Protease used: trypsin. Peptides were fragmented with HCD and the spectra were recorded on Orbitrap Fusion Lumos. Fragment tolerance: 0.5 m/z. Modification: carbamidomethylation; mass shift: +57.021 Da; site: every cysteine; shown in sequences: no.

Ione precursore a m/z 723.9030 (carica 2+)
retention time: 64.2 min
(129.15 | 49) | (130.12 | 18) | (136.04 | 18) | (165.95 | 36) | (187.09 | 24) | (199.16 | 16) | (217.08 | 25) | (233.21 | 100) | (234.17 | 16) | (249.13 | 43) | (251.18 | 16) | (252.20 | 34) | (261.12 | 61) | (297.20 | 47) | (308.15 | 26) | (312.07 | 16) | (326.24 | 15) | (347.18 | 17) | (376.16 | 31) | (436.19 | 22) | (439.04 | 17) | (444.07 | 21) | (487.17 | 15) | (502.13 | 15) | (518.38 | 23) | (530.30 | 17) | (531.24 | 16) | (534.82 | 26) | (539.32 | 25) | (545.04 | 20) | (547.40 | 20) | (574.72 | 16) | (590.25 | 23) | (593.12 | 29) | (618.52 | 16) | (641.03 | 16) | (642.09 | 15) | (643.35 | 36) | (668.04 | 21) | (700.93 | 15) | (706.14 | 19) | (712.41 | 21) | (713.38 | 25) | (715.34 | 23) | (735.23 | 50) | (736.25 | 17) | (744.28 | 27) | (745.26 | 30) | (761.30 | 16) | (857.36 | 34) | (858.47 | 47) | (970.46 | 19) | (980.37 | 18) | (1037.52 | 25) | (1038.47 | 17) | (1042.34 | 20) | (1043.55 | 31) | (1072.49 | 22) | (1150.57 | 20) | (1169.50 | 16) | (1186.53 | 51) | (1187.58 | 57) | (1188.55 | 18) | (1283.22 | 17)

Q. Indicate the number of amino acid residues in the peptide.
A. 12 residues long.

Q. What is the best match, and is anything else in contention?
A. FLDTLLTLDYPK(+8.01) [secure, 99%]

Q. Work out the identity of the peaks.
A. 252.20 (y2), 530.30 (y4), 643.35 (y5), 744.28 (y6), 857.36 (y7), 970.46 (y8), 1186.53 (y10), 261.12 (b2), 376.16 (b3), 590.25 (b5), 1169.50 (y10-NH3), 233.21 (a2), 136.04 (Imm-Y)

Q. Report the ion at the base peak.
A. The identity of the m/z 233.21 peak is a2: the first 2 residues (FL), charge 1+, minus CO.

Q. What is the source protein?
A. Procollagen-lysine,2-oxoglutarate 5-dioxygenase 2 (PLOD2, A0A8D0VID1), residues 424 to 435 (other genes whose proteins hold it: 5).

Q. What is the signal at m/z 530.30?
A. The peak at m/z 530.30 is assigned to y4, which represents the last 4 residues (DYPK), charge 1+.

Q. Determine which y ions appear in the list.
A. y2, y4, y5, y6, y7, y8 and y10.